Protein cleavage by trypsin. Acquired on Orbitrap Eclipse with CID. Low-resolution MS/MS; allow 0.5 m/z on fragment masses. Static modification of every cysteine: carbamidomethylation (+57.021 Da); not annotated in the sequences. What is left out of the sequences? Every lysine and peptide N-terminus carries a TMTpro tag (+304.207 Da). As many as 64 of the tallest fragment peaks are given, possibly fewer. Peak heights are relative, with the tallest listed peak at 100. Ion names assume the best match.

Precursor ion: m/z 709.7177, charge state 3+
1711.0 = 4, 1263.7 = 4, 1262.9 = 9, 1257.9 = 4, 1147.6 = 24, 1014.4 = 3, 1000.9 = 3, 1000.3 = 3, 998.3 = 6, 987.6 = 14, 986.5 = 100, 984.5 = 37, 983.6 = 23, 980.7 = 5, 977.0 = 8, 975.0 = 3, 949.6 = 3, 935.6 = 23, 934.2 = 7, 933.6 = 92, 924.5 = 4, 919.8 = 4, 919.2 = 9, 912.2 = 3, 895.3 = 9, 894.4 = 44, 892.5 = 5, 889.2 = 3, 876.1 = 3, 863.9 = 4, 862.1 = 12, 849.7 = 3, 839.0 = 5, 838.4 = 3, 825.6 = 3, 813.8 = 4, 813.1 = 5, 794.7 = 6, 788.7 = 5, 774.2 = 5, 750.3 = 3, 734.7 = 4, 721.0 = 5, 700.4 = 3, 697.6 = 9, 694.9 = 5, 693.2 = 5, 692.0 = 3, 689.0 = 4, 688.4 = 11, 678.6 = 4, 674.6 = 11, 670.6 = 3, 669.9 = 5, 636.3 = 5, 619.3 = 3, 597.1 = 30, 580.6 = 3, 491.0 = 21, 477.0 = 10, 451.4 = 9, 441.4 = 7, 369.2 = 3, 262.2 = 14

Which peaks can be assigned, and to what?
262.2 y2, 935.6 y7, 1147.6 y9, 441.4 b3²⁺, 980.7 b4, 491.0 b4²⁺, 597.1 b6²⁺, 670.6 b7²⁺, 721.0 b8²⁺, 876.1 b10²⁺, 933.6 b11²⁺, 977.0 b12²⁺

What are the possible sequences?
KGSVPDFTFYDSR - 99%

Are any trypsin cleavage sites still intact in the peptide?
missed=1; after K1.

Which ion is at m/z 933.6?
The peak at m/z 933.6 is the ion b11²⁺, which here means the first 11 residues (KGSVPDFTFYD), charge 2+.

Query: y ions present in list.
y2, y7 and y9.

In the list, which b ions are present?
b3, b4, b6, b7, b8, b10, b11 and b12.